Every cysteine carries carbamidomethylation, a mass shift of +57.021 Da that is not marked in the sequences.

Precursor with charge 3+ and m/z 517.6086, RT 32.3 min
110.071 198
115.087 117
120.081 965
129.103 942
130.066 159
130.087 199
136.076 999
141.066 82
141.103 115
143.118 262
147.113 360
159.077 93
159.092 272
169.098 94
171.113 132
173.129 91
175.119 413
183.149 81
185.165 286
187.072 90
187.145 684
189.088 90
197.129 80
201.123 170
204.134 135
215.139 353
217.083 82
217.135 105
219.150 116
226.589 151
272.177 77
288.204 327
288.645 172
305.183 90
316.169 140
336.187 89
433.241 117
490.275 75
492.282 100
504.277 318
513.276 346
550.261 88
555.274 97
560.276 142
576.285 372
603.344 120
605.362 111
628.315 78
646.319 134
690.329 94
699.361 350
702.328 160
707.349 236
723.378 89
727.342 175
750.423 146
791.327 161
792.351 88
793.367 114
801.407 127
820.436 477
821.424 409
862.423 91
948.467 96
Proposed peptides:
1. SKEEDLVFVAGATGK - very high, 99%
Mods: none
Formula: C68H111N17O24
Theoretical neutral mass: 1549.7988 Da
Precursor error: +3.3 ppm
Intensity explained: 28%
Bonds covered: 8 of 14
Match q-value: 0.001
Measured neutral mass: 1549.804 Da
Order not fixed by the main ion series: S1-L6, G11-A12
Peak identities:
110.071 198 n/a
115.087 117 n/a
120.081 965 imm F
129.103 942 y1-18
130.066 159 n/a
130.087 199 y1-17
136.076 999 n/a
141.066 82 n/a
141.103 115 n/a
143.118 262 n/a
147.113 360 y1
159.077 93 n/a
159.092 272 n/a
169.098 94 n/a
171.113 132 n/a
173.129 91 n/a
175.119 413 n/a
183.149 81 n/a
185.165 286 n/a
187.072 90 n/a
187.145 684 n/a
189.088 90 n/a
197.129 80 n/a
201.123 170 n/a
204.134 135 y2
215.139 353 n/a
217.083 82 n/a
217.135 105 n/a
219.150 116 n/a
226.589 151 n/a
272.177 77 n/a
288.204 327 n/a
288.645 172 n/a
305.183 90 y3
316.169 140 n/a
336.187 89 n/a
433.241 117 y5
490.275 75 n/a
492.282 100 n/a
504.277 318 y6
513.276 346 n/a
550.261 88 n/a
555.274 97 n/a
560.276 142 n/a
576.285 372 n/a
603.344 120 y7
605.362 111 n/a
628.315 78 n/a
646.319 134 n/a
690.329 94 n/a
699.361 350 n/a
702.328 160 b6
707.349 236 n/a
723.378 89 y14-18^2
727.342 175 n/a
750.423 146 y8
791.327 161 n/a
792.351 88 n/a
793.367 114 n/a
801.407 127 b7
820.436 477 n/a
821.424 409 n/a
862.423 91 n/a
948.467 96 b8

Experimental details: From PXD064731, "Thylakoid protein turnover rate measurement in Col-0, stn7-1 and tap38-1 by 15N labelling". The biological material was derived from Arabidopsis thaliana. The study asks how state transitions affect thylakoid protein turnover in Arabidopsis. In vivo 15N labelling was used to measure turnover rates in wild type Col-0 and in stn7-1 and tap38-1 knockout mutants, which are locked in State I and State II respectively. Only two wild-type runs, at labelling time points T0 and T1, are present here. Sample conditions: strain: Col-0; genotype: wild type; treatment: 15N metabolic labelling. Enzyme: trypsin. How were the spectra acquired? On Orbitrap Exploris 240, using HCD.